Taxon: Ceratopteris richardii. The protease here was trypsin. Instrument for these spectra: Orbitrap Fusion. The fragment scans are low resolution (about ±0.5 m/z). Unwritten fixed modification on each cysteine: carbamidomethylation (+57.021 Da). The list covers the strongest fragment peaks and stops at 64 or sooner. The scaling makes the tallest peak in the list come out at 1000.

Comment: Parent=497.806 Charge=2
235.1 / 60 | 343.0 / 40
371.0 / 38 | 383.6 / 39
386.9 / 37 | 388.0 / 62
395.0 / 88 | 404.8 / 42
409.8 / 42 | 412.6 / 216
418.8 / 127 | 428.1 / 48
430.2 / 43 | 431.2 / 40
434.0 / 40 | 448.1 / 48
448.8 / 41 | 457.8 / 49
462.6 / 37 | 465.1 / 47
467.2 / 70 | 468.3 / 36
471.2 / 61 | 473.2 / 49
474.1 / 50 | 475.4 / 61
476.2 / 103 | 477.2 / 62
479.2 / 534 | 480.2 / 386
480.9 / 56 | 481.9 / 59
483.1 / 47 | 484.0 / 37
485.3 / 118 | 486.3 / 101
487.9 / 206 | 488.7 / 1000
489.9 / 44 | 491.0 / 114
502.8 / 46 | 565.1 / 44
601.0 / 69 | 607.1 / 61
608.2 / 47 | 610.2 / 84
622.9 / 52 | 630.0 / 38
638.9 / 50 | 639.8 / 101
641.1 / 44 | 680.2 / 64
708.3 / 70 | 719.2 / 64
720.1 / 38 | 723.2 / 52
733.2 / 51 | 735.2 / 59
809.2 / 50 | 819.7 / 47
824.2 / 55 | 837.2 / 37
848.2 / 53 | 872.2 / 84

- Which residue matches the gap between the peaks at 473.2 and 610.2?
  The gap amounts to 137.0; the matching residue is histidine (H) at residue mass 137.1.

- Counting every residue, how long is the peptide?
  9 residues.

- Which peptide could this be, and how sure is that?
  VATLHNVIK
Estimated confidence: very high, 99%

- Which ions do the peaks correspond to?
  412.6: y7(2+); 473.2: y4; 488.7: precursor-18(2+); 610.2: y5

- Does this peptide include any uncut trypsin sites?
  Missed sites: 0.

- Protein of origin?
  Uncharacterized protein (KP509_33G045500, A0A8T2QPK4), residues 219 to 227.

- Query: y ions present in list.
  y4, y5 and y7.